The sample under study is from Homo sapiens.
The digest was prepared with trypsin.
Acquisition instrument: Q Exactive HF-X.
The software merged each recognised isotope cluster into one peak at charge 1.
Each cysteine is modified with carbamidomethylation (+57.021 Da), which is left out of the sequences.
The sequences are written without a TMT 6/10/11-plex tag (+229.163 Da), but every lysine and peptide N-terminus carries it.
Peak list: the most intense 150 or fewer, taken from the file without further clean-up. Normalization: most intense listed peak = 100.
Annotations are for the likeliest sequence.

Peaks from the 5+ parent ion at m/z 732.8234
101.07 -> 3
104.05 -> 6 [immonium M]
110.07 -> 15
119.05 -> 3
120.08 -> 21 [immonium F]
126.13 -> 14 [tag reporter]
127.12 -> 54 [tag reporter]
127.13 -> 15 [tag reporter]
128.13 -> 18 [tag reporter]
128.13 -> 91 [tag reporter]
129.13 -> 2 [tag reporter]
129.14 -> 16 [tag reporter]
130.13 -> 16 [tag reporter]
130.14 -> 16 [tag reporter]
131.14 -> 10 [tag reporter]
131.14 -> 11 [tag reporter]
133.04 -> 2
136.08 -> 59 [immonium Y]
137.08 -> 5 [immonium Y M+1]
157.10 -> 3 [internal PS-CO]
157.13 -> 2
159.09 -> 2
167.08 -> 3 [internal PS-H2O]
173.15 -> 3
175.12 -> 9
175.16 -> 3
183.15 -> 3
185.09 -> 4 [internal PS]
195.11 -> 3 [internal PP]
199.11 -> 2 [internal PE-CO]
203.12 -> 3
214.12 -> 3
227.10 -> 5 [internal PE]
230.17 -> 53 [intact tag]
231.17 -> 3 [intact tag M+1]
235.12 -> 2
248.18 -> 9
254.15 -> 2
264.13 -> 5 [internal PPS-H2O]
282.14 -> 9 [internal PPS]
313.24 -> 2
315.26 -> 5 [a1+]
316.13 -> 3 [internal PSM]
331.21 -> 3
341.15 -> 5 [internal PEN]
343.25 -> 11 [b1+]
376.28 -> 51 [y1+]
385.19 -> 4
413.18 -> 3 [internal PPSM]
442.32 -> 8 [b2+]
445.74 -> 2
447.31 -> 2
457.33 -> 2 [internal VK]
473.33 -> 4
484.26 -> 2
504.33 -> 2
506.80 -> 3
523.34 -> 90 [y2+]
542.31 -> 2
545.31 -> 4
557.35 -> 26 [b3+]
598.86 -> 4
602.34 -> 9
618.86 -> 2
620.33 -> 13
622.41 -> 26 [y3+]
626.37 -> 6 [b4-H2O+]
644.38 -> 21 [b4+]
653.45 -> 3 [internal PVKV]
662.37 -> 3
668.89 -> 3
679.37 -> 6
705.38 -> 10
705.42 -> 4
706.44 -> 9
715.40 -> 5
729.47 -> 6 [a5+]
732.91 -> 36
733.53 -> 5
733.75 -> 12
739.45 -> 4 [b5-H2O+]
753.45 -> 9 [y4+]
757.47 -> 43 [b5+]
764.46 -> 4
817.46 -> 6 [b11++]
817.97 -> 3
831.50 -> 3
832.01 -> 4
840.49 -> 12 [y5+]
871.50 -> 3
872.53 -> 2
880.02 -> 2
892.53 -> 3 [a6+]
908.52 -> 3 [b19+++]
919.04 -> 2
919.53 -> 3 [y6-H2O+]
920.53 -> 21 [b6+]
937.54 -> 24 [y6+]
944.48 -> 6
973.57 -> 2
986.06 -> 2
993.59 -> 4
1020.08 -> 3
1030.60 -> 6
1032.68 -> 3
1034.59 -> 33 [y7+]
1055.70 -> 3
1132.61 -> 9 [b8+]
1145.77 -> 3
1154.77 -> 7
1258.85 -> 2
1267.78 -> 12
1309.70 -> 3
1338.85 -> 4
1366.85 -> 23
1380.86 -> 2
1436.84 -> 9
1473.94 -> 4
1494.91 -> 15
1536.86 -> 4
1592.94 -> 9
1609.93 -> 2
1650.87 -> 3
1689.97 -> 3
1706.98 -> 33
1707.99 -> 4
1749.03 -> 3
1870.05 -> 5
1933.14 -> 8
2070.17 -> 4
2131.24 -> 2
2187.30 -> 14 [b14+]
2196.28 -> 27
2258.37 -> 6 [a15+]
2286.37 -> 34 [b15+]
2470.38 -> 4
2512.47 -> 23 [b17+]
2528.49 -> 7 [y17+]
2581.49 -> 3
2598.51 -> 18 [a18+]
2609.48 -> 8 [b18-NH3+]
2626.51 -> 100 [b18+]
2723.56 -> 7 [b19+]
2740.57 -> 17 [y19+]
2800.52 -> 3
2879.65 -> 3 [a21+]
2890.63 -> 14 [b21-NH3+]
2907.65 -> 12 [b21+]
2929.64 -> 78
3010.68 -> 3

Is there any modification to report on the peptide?
Yes, the peptide bears deamidation on N3.

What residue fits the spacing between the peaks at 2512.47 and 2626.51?
Gap 114.04: asparagine (N), residue mass 114.04.

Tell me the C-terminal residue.
Lysine, symbol K.

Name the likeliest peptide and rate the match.
* LVN(+0.98)SLYPDGSKPVKVPENPPSMVFK (0.99)